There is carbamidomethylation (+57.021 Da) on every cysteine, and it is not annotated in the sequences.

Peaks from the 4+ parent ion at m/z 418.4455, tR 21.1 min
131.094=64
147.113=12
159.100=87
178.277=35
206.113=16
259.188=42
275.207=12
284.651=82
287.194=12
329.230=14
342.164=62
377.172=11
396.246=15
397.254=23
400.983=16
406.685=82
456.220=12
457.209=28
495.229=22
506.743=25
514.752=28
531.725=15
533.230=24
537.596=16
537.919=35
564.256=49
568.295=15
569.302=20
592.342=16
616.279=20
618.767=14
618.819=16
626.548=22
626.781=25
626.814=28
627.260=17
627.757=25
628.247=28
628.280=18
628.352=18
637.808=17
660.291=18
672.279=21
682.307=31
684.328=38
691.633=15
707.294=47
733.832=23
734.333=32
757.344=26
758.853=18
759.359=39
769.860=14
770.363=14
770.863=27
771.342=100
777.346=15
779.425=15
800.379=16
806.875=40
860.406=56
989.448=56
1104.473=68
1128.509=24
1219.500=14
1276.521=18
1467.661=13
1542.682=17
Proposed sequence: TSNPQDVTEDDGHKK
Match confidence: confident
Modifications: none
Calculated monoisotopic mass: 1669.7544 Da
Explained intensity: 58%
Source protein: Predicted gene 21985 (Gm21985, Q6P6P5)
Protein's organism: Mus musculus
Observed mass: 1669.753 Da
Fragment assignments: 147.113 (y1+), 275.207 (y2+), 131.094 (z1+), 259.188 (z2+), 396.246 (z3+), 568.295 (z5+), 284.651 (z5++), 342.164 (z6++), 406.685 (z7++), 457.209 (z8++), 506.743 (z9++), 564.256 (z10++), 628.280 (z11++), 733.832 (z13++), 777.346 (z14++), 206.113 (c2+), 660.291 (c6+), 759.359 (c7+), 860.406 (c8+), 989.448 (c9+), 1104.473 (c10+), 1219.500 (c11+), 1276.521 (c12+), 707.294 (c13++), 771.342 (c14++), 397.254 (z3+H+), 569.302 (z5+H+), 684.328 (z6+H+), 1128.509 (z10+H+), 1467.661 (z13+H+), 734.333 (z13++ isotope)

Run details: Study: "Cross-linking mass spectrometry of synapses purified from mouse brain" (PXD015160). Sample source (organism): Mus musculus. Cross-linking mass spectrometry of mouse hippocampal synaptosomes cross-linked with DSSO to map synaptic protein complexes. Three biologically independent replicates were analysed, each fractionated by strong cation exchange. Sample details: material: hippocampal synaptosomes; treatment: DSSO cross-linking. enzyme=trypsin. Fragmentation: ETD; instrument: LTQ Orbitrap.